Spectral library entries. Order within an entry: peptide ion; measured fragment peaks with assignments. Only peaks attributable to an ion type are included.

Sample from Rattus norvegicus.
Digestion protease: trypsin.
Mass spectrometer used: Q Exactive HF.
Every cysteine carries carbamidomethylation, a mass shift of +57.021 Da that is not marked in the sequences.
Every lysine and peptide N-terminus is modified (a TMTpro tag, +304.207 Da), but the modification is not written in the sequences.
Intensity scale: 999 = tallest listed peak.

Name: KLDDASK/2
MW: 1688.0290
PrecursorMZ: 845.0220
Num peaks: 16
305.215 35 whole tag
451.320 36 y1
538.352 22 y2
609.389 66 y3
724.416 43 y4
737.517 70 b1
836.516 19 parent-NH3²⁺
839.442 24 y5
850.602 22 b2
952.527 22 y6
953.530 24 y6 M+1
965.627 40 b3
1080.655 119 b4
1151.692 30 b5
1238.725 27 b6
1689.036 999 parent
Confidence in the match: 99%

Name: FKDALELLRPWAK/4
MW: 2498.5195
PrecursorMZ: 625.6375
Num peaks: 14
120.081 183 imm. F
305.214 70 whole tag
451.320 356 y1
522.357 72 y2
805.490 204 y4
999.612 126 b3
1070.649 48 b4
1183.733 55 b5
1187.759 77 y7
1312.776 179 b6
1425.861 99 b7
1500.922 187 y10
1695.044 75 b9
2499.528 999 parent
Confidence in the match: 99%